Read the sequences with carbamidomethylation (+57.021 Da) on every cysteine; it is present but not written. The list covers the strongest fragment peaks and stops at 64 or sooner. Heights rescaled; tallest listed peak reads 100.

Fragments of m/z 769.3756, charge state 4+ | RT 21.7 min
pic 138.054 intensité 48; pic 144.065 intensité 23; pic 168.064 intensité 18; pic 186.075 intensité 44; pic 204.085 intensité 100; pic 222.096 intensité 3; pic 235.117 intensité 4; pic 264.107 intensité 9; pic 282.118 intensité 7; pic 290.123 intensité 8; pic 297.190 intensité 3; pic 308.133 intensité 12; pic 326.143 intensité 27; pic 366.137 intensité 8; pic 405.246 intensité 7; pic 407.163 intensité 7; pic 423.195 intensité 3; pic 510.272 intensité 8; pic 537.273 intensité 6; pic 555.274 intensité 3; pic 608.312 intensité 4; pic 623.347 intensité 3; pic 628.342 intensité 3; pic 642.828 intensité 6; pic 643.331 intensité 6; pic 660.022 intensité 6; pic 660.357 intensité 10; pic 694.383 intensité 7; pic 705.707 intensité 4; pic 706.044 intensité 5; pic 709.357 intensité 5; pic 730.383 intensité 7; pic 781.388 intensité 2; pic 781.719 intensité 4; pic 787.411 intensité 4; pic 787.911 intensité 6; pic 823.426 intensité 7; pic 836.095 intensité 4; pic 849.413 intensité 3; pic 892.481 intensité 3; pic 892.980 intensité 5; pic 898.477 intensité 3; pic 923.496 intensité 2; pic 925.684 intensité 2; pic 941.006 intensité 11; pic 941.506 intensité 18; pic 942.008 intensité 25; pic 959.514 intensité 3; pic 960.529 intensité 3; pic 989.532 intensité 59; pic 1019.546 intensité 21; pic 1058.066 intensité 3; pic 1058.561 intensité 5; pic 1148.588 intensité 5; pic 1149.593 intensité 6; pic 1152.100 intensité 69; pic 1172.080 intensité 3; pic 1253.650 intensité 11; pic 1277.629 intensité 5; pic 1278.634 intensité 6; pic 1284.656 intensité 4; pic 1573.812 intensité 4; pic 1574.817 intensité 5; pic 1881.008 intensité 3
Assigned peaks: HexNAc fragment (138.054); HexNAc fragment (144.065); HexNAc-2H2O (168.064); HexNAc-H2O (186.075); HexNAc (204.085); internal HP (235.117); internal PAK (297.190); b3-H2O (308.133); b3 (326.143); HexHexNAc (366.137); internal PPPL (405.246); b4 (423.195); b15(3+) (537.273); internal PAKEE (555.274); y5 (623.347); b12(2+) (642.828); b12(2+) iso1 (643.331); y18(3+) (660.022); y18(3+) iso1 (660.357); y6 (694.383); y19(3+) (705.707); y19(3+) iso1 (706.044); b7 (730.383); y14(2+) (787.411); y14(2+) iso1 (787.911); y7 (823.426); Y1(3+) (836.095); y16(2+) (892.481); y16(2+) iso1 (892.980); b9 (898.477); y17(2+) (941.006); y17(2+) iso1 (941.506); y17(2+) iso2 (942.008); y18(2+) (989.532); y9 (1019.546); y19(2+) (1058.066); y19(2+) iso1 (1058.561); y10 (1148.588); y10 iso1 (1149.593); Y0(2+) (1152.100); y11 (1277.629); y11 iso1 (1278.634); b12 (1284.656); y14 (1573.812); y14 iso1 (1574.817); y17 (1881.008)
Best hit: STHPPPLPAKEEPVEALTFSR plus O-linked sugar of composition HexNAc3Hex1 (+771.291 Da), site not determined, probability 90%
Measured neutral mass: 3073.473 Da

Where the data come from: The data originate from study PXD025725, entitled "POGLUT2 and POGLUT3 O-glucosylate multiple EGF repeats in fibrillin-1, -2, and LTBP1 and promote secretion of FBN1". Sample origin: Homo sapiens. The sample: strain: HEK293T; material: recombinant protein purified from conditioned medium; genotype: wild type; protein: LTBP1. Digestion enzyme: trypsin. Instrument: Q Exactive; fragmentation: HCD.